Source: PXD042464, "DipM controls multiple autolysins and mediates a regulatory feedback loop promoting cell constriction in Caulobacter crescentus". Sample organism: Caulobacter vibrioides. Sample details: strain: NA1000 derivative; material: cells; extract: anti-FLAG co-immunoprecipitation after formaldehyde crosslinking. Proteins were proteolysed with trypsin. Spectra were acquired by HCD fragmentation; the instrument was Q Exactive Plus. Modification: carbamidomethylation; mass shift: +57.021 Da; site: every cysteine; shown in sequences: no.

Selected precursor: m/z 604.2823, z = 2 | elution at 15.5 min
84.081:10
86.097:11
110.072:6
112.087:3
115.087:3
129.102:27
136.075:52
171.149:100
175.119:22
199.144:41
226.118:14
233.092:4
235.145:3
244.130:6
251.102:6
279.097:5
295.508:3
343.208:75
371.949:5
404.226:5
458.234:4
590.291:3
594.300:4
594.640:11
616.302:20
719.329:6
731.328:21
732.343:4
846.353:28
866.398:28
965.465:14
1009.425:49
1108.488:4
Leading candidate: VVYDDGTDPAR - 0.99
Monoisotopic mass: 1206.5517 Da
Mass error: -1.4 ppm
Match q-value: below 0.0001
Source protein: Beta-glucosidase (CCNA_01019, A0A0H3C8F1)
Order not fixed by the main ion series: G6-T7, P9-A10
Peak assignments: 175.119 y1, 343.208 y3, 458.234 y4, 616.302 y6, 731.328 y7, 846.353 y8, 1009.425 y9, 1108.488 y10, 199.144 b2, 171.149 a2, 251.102 int YD-CO, 279.097 int YD, 112.087 Imm-R-NH3, 136.075 Imm-Y
Likely interfering peptide: DKVFEADTQR (2+, m/z 604.80): 244.130 b2, 404.226 y3, 590.291 y5, 719.329 y6, 866.398 y7, 965.465 y8